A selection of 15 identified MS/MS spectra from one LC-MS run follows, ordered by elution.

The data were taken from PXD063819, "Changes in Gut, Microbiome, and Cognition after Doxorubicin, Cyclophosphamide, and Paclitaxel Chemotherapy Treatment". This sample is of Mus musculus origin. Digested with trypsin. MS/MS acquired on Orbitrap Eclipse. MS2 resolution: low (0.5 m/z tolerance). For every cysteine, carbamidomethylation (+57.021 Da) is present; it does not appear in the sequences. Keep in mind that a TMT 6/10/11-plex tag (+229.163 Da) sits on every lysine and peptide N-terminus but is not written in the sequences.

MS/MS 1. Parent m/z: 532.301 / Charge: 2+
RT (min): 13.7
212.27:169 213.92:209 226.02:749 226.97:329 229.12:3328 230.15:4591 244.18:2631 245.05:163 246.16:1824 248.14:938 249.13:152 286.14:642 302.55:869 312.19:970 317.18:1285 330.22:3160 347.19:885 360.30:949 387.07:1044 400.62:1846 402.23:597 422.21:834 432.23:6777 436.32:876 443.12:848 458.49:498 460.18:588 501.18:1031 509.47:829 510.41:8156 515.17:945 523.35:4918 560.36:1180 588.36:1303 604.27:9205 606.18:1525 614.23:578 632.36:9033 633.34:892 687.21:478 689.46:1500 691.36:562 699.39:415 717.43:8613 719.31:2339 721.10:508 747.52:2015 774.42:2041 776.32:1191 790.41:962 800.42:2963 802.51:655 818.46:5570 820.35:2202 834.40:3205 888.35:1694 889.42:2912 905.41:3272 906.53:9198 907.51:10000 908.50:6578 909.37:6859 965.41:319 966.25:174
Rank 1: SDTALTAR
Match confidence: 99%
Modified residues: only the fixed ones
Formula: C41[13C]4H79N12[15N]O16
Monoisotopic mass: 1062.5872 Da
Explained intensity: 44%
Taxon: Mus musculus
Order not shown by the fragments: T3-A4
Fragment annotation: 604.27 b4, 632.36 y6, 717.43 b5, 432.23 b2, 818.46 b6, 523.35 p-H2O++, 229.12 y2-NH3, 330.22 y3-NH3, 800.42 b6-H2O, 889.42 b7, 747.52 y7, 246.16 y2, 317.18 b1, 790.41 a6, 515.17 b3-H2O, 633.34 y6 M+1, 347.19 y3, 460.18 y4, 614.23 y6-H2O, 699.39 b5-H2O

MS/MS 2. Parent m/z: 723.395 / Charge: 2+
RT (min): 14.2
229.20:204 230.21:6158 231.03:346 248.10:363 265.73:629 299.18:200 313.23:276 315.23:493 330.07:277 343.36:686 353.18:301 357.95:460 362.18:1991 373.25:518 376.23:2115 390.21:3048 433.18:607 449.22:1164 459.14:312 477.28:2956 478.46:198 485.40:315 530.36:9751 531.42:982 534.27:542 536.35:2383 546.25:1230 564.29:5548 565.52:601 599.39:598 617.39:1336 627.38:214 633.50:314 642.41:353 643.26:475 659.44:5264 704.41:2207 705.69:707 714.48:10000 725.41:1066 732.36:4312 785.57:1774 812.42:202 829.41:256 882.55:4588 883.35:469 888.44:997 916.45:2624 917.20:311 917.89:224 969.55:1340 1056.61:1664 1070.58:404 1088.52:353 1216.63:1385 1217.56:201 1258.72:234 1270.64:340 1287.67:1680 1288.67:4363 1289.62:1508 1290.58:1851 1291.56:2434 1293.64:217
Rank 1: CSSPAPSPGK
Match confidence: 99%
Modified residues: only the fixed ones
Formula: C56[13C]8H106N14[15N]2O19S
Monoisotopic mass: 1444.7750 Da
Explained intensity: 55%
Taxon: Mus musculus
Order not shown by the fragments: P8-G9
Fragment annotation: 530.36 y3, 564.29 b3, 882.55 y7, 732.36 b5, 390.21 b1, 477.28 b2, 916.45 b7, 536.35 a3, 704.41 a5, 376.23 y1, 362.18 a1, 785.57 y6, 1056.61 y9, 969.55 y8, 617.39 y4, 546.25 b3-H2O, 449.22 a2, 888.44 a7, 531.42 y3 M+1, 599.39 y4-H2O, 643.26 b4-H2O, 883.35 y7 M+1, 357.95 y5++, 1070.58 b9, 485.40 y8++, 459.14 b2-H2O, 829.41 b6, 812.42 b6-NH3, 478.46 b2 M+1

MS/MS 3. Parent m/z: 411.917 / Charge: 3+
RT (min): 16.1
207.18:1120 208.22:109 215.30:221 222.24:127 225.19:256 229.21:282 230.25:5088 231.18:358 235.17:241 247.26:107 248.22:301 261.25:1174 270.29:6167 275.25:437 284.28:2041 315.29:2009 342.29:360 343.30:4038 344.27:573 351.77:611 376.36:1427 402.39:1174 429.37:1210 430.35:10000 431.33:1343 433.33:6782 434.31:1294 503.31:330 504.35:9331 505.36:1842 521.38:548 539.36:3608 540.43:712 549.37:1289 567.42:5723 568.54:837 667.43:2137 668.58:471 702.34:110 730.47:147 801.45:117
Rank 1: ISHYAGK
Match confidence: 99%
Modified residues: only the fixed ones
Formula: C51[13C]8H94N12[15N]2O14
Monoisotopic mass: 1232.7283 Da
Explained intensity: 73%
Taxon: Mus musculus
Order not shown by the fragments: none
Fragment annotation: 430.35 b2, 504.35 y3, 433.33 y2, 567.42 b3, 343.30 b1, 539.36 a3, 667.43 y4, 284.28 b3++, 315.29 a1, 505.36 y3 M+1, 376.36 y1, 431.33 b2 M+1, 434.31 y2 M+1, 549.37 b3-H2O, 402.39 a2, 568.54 b3 M+1, 668.58 y4 M+1, 730.47 b4, 801.45 b5

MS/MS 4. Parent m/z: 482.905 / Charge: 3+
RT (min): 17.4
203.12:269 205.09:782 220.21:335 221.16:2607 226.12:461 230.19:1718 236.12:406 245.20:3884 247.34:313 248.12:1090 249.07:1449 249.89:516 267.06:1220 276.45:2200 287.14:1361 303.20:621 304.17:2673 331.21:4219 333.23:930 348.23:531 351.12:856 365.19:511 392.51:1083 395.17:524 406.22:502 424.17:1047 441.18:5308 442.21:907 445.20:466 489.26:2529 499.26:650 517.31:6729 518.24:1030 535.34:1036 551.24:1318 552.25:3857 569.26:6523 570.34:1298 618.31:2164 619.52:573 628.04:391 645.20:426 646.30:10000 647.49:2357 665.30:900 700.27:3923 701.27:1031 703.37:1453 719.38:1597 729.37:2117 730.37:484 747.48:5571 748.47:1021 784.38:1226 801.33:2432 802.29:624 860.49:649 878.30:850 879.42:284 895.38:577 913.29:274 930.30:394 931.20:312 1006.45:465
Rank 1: TWETMQHER
Match confidence: 99%
Modified residues: only the fixed ones
Formula: C59[13C]4H96N17[15N]O19S
Monoisotopic mass: 1445.6924 Da
Explained intensity: 74%
Taxon: Mus musculus
Order not shown by the fragments: E8-R9
Fragment annotation: 646.30 b3, 517.31 b2, 569.26 y4, 747.48 b4, 441.18 y3, 331.21 b1, 700.27 y5, 552.25 y4-NH3, 304.17 y2, 221.16 y3++, 489.26 a2, 801.33 y6, 647.49 b3 M+1, 618.31 a3, 729.37 b4-H2O, 287.14 y2-NH3, 551.24 y4-H2O, 570.34 y4 M+1, 424.17 y3-NH3, 701.27 y5 M+1, 518.24 b2 M+1, 748.47 b4 M+1, 442.21 y3 M+1, 351.12 y5++, 878.30 b5, 499.26 b2-H2O, 860.49 b5-H2O, 802.29 y6 M+1, 303.20 a1, 365.19 b4-H2O++, 730.37 b4-H2O M+1, 1006.45 b6, 930.30 y7, 879.42 b5 M+1

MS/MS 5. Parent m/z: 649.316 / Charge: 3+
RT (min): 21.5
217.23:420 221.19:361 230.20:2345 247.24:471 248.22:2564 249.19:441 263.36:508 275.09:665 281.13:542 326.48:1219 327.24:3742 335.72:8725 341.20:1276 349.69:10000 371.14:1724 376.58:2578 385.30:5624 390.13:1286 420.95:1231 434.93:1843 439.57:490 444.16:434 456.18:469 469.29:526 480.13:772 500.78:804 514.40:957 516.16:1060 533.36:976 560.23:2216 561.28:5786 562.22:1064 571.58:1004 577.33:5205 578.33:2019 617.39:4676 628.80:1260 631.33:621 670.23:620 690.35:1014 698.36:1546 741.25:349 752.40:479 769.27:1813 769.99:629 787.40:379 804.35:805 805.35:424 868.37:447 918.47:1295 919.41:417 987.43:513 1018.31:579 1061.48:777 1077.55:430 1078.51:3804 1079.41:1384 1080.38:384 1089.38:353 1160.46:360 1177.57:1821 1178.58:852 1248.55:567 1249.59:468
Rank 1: CGNHAVCNNLPGTFR
Match confidence: 99%
Modified residues: only the fixed ones
Formula: C78[13C]4H129N26[15N]O24S2
Monoisotopic mass: 1944.9250 Da
Explained intensity: 57%
Taxon: Mus musculus
Order not shown by the fragments: G12-R15
Fragment annotation: 349.69 b4++, 561.28 b3, 385.30 b5++, 577.33 y5, 1078.51 y9, 560.23 y5-NH3, 578.33 y5 M+1, 434.93 b6++, 1177.57 y10, 769.27 b5, 698.36 b4, 1079.41 y9 M+1, 918.47 y8, 390.13 b1, 628.80 b9++, 562.22 b3 M+1, 690.35 y6, 571.58 b8++, 533.36 a3, 1178.58 y10 M+1, 500.78 y13+++, 1061.48 y9-NH3, 480.13 y4, 769.99 y14-H2O++, 1248.55 y11, 752.40 b5-NH3, 1249.59 y11 M+1, 868.37 b6, 919.41 y8 M+1, 787.40 y7-NH3

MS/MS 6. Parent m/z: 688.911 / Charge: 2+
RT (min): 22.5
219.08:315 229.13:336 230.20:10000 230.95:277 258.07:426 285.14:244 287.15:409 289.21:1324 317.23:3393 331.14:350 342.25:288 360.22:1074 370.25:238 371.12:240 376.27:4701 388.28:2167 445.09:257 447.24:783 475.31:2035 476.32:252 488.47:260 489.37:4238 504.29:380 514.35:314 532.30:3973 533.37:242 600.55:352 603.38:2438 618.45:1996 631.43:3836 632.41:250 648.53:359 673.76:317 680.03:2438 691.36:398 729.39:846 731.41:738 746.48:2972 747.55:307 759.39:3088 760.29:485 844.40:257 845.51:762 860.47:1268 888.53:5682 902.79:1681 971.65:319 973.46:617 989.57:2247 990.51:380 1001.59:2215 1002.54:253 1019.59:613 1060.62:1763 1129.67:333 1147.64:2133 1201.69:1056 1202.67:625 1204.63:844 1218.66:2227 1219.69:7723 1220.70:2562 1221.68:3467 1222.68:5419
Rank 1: SASGVQELK
Match confidence: 99%
Modified residues: only the fixed ones
Formula: C54[13C]8H107N13[15N]2O19
Monoisotopic mass: 1375.8077 Da
Explained intensity: 57%
Taxon: Mus musculus
Order not shown by the fragments: none
Fragment annotation: 888.53 b7, 376.27 y1, 489.37 y2, 532.30 b4, 631.43 b5, 317.23 b1, 759.39 b6, 746.48 y4, 603.38 a5, 680.03 p-H2O++, 989.57 y7, 1001.59 b8, 388.28 b2, 475.31 b3, 618.45 y3, 1060.62 y8, 289.21 a1, 860.47 a7, 360.22 a2, 729.39 y4-NH3, 447.24 a3, 845.51 y5, 731.41 a6, 760.29 b6 M+1, 504.29 a4, 990.51 y7 M+1, 971.65 y7-H2O, 514.35 b4-H2O, 747.55 y4 M+1, 1002.54 b8 M+1, 476.32 b3 M+1, 632.41 b5 M+1, 533.37 b4 M+1, 370.25 b2-H2O

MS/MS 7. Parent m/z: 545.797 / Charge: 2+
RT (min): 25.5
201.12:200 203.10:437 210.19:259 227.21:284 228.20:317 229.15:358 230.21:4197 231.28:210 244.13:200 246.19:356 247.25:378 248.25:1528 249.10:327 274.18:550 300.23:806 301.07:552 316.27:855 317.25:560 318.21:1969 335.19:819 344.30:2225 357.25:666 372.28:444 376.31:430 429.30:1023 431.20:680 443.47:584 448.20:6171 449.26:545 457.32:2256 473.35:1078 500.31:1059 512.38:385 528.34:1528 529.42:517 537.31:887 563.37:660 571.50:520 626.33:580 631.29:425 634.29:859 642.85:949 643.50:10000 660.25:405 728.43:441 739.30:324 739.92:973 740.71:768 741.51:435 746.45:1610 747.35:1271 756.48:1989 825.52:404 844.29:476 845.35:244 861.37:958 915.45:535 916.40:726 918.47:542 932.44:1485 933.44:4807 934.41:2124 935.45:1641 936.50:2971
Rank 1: NLADLCR
Match confidence: 99%
Modified residues: only the fixed ones
Formula: C42[13C]4H80N13[15N]O14S
Monoisotopic mass: 1089.5804 Da
Explained intensity: 46%
Taxon: Mus musculus
Order not shown by the fragments: none
Fragment annotation: 643.50 b4, 448.20 y3, 457.32 b2, 344.30 b1, 756.48 b5, 528.34 b3, 747.35 y6, 500.31 a3, 429.30 a2, 634.29 y5, 316.27 a1, 335.19 y2, 916.40 b6, 431.20 y3-NH3, 563.37 y4, 626.33 b4-NH3, 449.26 y3 M+1, 529.42 b3 M+1, 728.43 a5

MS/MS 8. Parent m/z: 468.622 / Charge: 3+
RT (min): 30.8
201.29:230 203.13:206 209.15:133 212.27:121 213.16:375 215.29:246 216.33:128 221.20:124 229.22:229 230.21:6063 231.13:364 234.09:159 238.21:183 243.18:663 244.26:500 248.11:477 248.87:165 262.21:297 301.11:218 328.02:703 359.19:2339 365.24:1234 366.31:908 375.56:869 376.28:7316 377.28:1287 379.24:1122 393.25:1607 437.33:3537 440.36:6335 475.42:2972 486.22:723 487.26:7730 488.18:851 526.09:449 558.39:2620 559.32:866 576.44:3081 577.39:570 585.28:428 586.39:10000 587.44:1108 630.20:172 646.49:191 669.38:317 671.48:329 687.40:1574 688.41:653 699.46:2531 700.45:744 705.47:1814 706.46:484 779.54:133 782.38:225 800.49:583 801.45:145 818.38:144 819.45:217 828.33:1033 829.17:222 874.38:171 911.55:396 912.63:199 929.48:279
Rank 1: EQVLETVK
Match confidence: 99%
Modified residues: only the fixed ones
Formula: C57[13C]8H112N12[15N]2O19
Monoisotopic mass: 1402.8437 Da
Explained intensity: 56%
Taxon: Mus musculus
Order not shown by the fragments: none
Fragment annotation: 586.39 b3, 487.26 b2, 376.28 y1, 576.44 y3, 475.42 y2, 558.39 a3 or y3-H2O, 699.46 b4, 359.19 b1, 705.47 y4, 377.28 y1 M+1, 587.44 b3 M+1, 488.18 b2 M+1, 700.45 b4 M+1, 577.39 y3 M+1, 706.46 y4 M+1, 911.55 b6-H2O, 929.48 b6, 912.63 b6-H2O M+1

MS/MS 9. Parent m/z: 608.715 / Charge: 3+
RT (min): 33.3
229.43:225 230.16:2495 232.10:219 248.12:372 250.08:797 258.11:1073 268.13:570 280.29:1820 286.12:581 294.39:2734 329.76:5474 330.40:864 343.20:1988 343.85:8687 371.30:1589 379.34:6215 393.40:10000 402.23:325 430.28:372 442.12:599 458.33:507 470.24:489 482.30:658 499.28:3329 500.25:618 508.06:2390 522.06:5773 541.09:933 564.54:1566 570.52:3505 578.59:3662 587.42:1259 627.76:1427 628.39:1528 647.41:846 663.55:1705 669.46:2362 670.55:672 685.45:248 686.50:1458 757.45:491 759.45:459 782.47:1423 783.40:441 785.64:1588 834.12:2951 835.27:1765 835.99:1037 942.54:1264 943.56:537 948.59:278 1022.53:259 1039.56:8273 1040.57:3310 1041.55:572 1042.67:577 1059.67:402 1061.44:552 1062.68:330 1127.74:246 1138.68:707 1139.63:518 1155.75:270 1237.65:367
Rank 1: KVVPCLVAPVAGR
Match confidence: 99%
Modified residues: only the fixed ones
Formula: C77[13C]8H148N20[15N]2O19S
Monoisotopic mass: 1823.1221 Da
Explained intensity: 58%
Taxon: Mus musculus
Order not shown by the fragments: V10-A11, G12-R13
Fragment annotation: 393.40 b3++, 343.85 b2++, 1039.56 y10, 522.06 b5++, 578.59 b6++, 499.28 y5, 1040.57 y10 M+1, 294.39 b1++, 669.46 y7, 663.55 b8++, 785.64 b3, 628.39 b7++, 686.50 b2, 782.47 y8, 942.54 y9, 587.42 b1, 1138.68 y11, 670.55 y7 M+1, 482.30 y5-NH3, 500.25 y5 M+1, 1042.67 b5, 943.56 y9 M+1, 1139.63 y11 M+1, 783.40 y8 M+1, 1237.65 y12, 402.23 y4, 1155.75 b6, 1022.53 y10-NH3, 232.10 y2

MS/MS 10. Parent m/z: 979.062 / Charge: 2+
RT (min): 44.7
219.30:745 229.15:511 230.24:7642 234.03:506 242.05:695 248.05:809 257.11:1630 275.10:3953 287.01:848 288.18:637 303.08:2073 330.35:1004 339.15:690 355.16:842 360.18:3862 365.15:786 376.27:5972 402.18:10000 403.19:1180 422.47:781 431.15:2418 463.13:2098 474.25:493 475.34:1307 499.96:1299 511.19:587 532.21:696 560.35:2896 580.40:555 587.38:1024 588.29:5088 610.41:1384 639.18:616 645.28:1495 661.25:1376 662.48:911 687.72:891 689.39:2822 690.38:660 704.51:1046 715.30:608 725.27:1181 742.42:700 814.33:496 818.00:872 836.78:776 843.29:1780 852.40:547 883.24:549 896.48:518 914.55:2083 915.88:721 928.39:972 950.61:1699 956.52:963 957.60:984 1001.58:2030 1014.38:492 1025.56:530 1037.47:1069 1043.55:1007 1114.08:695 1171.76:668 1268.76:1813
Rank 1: GDWTPGLSPIQTVK
Match confidence: 99%
Modified residues: only the fixed ones
Formula: C84[13C]8H147N19[15N]2O25
Monoisotopic mass: 1956.1086 Da
Explained intensity: 44%
Order not shown by the fragments: G1-D2, P9-I10, Q11-T12
Fragment annotation: 402.18 b2, 376.27 y1, 588.29 b3, 560.35 a3, 689.39 b4, 914.55 y6, 1001.58 y7, 1268.76 y10, 843.29 b6, 661.25 a4, 475.34 y2, 403.19 b2 M+1, 704.51 y4, 1043.55 b8, 956.52 b7, 1171.76 y9, 690.38 b4 M+1, 1025.56 b8-H2O, 896.48 y6-H2O

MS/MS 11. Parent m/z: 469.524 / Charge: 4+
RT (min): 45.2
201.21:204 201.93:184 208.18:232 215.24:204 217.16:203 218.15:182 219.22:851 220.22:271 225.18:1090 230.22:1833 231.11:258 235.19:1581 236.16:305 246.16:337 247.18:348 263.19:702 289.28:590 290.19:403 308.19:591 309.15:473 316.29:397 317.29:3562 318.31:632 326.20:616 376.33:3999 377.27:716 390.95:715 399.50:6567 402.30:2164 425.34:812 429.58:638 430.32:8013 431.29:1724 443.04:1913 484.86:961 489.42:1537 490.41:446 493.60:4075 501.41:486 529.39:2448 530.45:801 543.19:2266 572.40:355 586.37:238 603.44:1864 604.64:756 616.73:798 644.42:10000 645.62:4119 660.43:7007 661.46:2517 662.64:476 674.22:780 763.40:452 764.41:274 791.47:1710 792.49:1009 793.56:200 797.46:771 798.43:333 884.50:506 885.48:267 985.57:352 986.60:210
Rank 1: SIVDFVTSHGNIK
Match confidence: 99%
Modified residues: only the fixed ones
Formula: C79[13C]8H141N19[15N]2O24
Monoisotopic mass: 1874.0667 Da
Explained intensity: 75%
Taxon: Mus musculus
Order not shown by the fragments: none
Fragment annotation: 644.42 b4, 430.32 b2, 660.43 y4, 399.50 y5++, 493.60 y7++, 376.33 y1, 317.29 b1, 661.46 y4 M+1, 529.39 b3, 543.19 y8++, 402.30 a2, 443.04 y6++, 603.44 y3, 431.29 b2 M+1, 791.47 b5, 489.42 y2, 792.49 b5 M+1, 530.45 b3 M+1, 797.46 y5, 604.64 y3 M+1, 377.27 y1 M+1, 289.28 a1, 884.50 y6, 501.41 a3, 490.41 y2 M+1, 985.57 y7, 798.43 y5 M+1, 885.48 y6 M+1, 586.37 y3-NH3, 986.60 y7 M+1

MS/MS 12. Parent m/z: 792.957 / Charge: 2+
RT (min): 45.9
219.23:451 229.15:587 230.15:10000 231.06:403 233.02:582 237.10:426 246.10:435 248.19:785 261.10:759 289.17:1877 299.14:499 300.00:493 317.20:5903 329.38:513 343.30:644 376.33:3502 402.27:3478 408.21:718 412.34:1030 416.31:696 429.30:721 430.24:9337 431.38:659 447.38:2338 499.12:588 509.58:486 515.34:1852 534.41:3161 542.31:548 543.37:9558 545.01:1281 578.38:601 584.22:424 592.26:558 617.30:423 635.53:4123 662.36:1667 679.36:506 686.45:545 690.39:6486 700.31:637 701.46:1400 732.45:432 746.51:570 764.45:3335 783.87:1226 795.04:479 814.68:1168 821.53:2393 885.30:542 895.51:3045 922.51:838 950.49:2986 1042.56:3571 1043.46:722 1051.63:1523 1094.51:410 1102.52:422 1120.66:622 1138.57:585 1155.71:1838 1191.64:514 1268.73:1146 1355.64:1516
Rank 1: SLLFMETSAK
Match confidence: 99%
Modified residues: only the fixed ones
Formula: C66[13C]8H123N13[15N]2O20S
Monoisotopic mass: 1583.8999 Da
Explained intensity: 72%
Order not shown by the fragments: none
Fragment annotation: 543.37 b3, 430.24 b2, 690.39 b4, 317.20 b1, 635.53 y4, 1042.56 y7, 376.33 y1, 402.27 a2, 764.45 y5, 534.41 y3, 895.51 y6, 950.49 b6, 821.53 b5, 447.38 y2, 289.17 a1, 515.34 a3, 1155.71 y8, 662.36 a4, 1051.63 b7, 783.87 p-H2O++, 1268.73 y9, 412.34 b2-H2O, 922.51 a6, 1043.46 y7 M+1, 429.30 y2-H2O, 431.38 b2 M+1, 1120.66 b8-H2O, 578.38 y8++, 746.51 y5-H2O, 1191.64 b9-H2O

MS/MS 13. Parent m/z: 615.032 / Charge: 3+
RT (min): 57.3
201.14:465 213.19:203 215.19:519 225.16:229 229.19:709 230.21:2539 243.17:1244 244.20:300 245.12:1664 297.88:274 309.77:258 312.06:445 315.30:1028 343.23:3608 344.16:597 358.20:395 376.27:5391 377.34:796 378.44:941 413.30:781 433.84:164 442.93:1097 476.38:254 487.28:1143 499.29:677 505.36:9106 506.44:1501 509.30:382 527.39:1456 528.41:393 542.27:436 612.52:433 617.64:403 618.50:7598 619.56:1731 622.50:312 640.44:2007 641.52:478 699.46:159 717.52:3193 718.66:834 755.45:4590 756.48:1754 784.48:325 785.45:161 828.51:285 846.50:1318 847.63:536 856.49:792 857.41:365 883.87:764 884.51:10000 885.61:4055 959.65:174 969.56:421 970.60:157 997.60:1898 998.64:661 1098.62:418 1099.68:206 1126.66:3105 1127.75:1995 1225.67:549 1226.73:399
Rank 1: IPSLDELEVIEK
Match confidence: 99%
Modified residues: only the fixed ones
Formula: C78[13C]8H145N15[15N]2O26
Monoisotopic mass: 1842.0756 Da
Explained intensity: 82%
Taxon: Mus musculus
Order not shown by the fragments: P2-S3
Fragment annotation: 884.51 b6, 505.36 y2, 618.50 y3, 376.27 y1, 755.45 b5, 885.61 b6 M+1, 343.23 b1, 717.52 y4, 1126.66 b8, 640.44 b4, 1127.75 b8 M+1, 997.60 b7, 756.48 b5 M+1, 619.56 y3 M+1, 506.44 y2 M+1, 527.39 b3, 846.50 y5, 487.28 y2-H2O, 442.93 b6++, 315.30 a1, 378.44 b5++, 718.66 y4 M+1, 377.34 y1 M+1, 998.64 b7 M+1, 1225.67 b9, 847.63 y5 M+1, 641.52 b4 M+1, 1226.73 b9 M+1, 358.20 y1-H2O, 528.41 b3 M+1, 509.30 b3-H2O, 622.50 b4-H2O, 828.51 y5-H2O, 309.77 y3++, 959.65 y6

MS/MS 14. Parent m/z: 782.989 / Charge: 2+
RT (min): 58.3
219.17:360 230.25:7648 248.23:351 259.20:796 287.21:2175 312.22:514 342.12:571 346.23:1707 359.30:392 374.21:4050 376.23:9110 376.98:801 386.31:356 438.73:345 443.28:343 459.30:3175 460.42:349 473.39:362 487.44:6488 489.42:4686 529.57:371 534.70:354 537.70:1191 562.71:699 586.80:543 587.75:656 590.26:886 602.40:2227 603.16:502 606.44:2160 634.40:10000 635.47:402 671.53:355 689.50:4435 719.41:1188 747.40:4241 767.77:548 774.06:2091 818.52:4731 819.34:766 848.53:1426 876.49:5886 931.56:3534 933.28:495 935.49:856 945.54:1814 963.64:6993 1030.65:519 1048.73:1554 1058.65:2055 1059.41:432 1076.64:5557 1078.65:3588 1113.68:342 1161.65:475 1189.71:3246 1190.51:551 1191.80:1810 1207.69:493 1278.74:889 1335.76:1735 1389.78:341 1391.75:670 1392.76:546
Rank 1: GSLFIESLIK
Match confidence: 99%
Modified residues: only the fixed ones
Formula: C68[13C]8H127N13[15N]2O19
Monoisotopic mass: 1563.9642 Da
Explained intensity: 81%
Taxon: Mus musculus
Order not shown by the fragments: none
Fragment annotation: 634.40 b4, 376.23 y1, 963.64 b7, 487.44 b3, 876.49 b6, 1076.64 b8, 818.52 y5, 489.42 y2, 689.50 y4, 747.40 b5, 374.21 b2, 1078.65 y7, 931.56 y6, 1189.71 b9, 459.30 a3, 602.40 y3, 287.21 b1, 606.44 a4, 774.06 p-H2O++, 1058.65 b8-H2O, 945.54 b7-H2O, 1191.80 y8, 346.23 a2, 848.53 a6, 719.41 a5, 1278.74 y9, 935.49 a7, 259.20 a1, 819.34 y5 M+1, 1190.51 b9 M+1, 1161.65 a9, 635.47 b4 M+1, 359.30 y1-NH3, 671.53 y4-H2O

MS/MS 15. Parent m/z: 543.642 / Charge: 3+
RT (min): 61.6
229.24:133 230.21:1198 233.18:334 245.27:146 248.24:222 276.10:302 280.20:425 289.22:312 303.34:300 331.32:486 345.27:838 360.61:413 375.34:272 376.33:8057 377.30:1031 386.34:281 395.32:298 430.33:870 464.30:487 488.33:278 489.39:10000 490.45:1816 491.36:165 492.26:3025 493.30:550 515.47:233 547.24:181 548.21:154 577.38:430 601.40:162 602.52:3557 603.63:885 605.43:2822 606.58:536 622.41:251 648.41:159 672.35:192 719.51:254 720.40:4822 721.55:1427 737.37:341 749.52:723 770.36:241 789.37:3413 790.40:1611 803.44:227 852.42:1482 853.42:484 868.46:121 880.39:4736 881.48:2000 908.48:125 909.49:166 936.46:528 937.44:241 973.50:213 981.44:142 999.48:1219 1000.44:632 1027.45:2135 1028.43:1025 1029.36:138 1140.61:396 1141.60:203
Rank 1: DFIDCFLIK
Match confidence: 99%
Modified residues: only the fixed ones
Formula: C71[13C]8H123N13[15N]2O19S
Monoisotopic mass: 1627.9049 Da
Explained intensity: 77%
Order not shown by the fragments: none
Fragment annotation: 489.39 y2, 376.33 y1, 720.40 b4, 880.39 b5, 602.52 y3, 492.26 b2, 605.43 b3, 1027.45 b6, 881.48 b5 M+1, 490.45 y2 M+1, 852.42 a5, 721.55 b4 M+1, 999.48 a6, 377.30 y1 M+1, 1028.43 b6 M+1, 603.63 y3 M+1, 345.27 b1, 749.52 y4, 493.30 b2 M+1, 606.58 b3 M+1, 464.30 a2, 577.38 a3, 1140.61 b7, 375.34 y4++, 1141.60 b7 M+1, 909.49 y5